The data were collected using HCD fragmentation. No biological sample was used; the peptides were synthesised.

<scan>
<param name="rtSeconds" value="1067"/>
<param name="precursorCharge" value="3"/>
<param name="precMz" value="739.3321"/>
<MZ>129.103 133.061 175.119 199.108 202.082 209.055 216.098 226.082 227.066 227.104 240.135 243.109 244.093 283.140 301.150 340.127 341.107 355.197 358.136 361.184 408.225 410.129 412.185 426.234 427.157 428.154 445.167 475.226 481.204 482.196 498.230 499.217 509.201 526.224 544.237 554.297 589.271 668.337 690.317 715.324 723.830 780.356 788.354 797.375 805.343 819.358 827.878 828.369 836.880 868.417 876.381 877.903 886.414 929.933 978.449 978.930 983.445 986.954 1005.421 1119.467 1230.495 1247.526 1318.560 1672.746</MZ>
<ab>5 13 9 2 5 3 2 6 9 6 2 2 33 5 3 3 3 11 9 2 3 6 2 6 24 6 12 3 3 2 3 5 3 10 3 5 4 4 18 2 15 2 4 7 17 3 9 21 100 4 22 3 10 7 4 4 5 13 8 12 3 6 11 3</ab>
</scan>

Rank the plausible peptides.
DQNSVPEKAQNEADTNNADR - near certain, 99%

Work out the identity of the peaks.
[(175.119, "y1"), (361.184, "y3"), (475.226, "y4"), (589.271, "y5"), (690.317, "y6"), (805.343, "y7"), (876.381, "y8"), (1005.421, "y9"), (1119.467, "y10"), (1247.526, "y11"), (1318.560, "y12"), (723.830, "y13²⁺"), (788.354, "y14²⁺"), (1672.746, "y15"), (836.880, "y15²⁺"), (886.414, "y16²⁺"), (929.933, "y17²⁺"), (986.954, "y18²⁺"), (244.093, "b2"), (358.136, "b3"), (445.167, "b4"), (544.237, "b5"), (1230.495, "y11-NH3"), (715.324, "y13-NH3²⁺"), (827.878, "y15-H2O²⁺"), (828.369, "y15-NH3²⁺"), (877.903, "y16-NH3²⁺"), (226.082, "b2-H2O"), (227.066, "b2-NH3"), (340.127, "b3-H2O"), (341.107, "b3-NH3"), (427.157, "b4-H2O"), (526.224, "b5-H2O"), (216.098, "a2"), (199.108, "int. PE-CO"), (202.082, "int. NS"), (227.104, "int. PE"), (243.109, "int. QN"), (283.140, "int. NSV-H2O"), (301.150, "int. NSV"), (355.197, "int. PEK"), (426.234, "int. PEKA"), (554.297, "int. PEKAQ"), (668.337, "int. PEKAQN")]

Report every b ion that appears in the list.
b2, b3, b4 and b5.